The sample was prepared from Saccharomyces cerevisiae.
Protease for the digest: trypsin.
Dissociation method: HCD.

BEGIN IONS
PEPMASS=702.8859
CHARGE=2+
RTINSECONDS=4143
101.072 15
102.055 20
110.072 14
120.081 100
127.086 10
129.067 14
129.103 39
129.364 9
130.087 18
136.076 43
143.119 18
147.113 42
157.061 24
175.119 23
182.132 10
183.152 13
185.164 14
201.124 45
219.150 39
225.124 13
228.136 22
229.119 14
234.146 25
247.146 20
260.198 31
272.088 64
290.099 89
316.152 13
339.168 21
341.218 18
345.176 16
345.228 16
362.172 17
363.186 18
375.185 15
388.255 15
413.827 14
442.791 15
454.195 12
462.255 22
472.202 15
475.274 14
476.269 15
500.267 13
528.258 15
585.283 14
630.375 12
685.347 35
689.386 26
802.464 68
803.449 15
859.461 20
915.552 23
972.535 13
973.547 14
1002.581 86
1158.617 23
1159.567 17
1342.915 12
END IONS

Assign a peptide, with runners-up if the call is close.
1. SSDISIINLVESK - confident, 99%

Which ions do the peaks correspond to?
mz,ion
102.055,E immonium
129.103,y1-18
130.087,y1-17
147.113,y1
157.061,b2-18
234.146,y2
272.088,b3-18
290.099,b3
316.152,internal-SDI
341.218,internal-IIN
345.176,y3-18
363.186,y3
462.255,y4
472.202,b5-18
585.283,b6-18
689.386,y6
802.464,y7
915.552,y8
1002.581,y9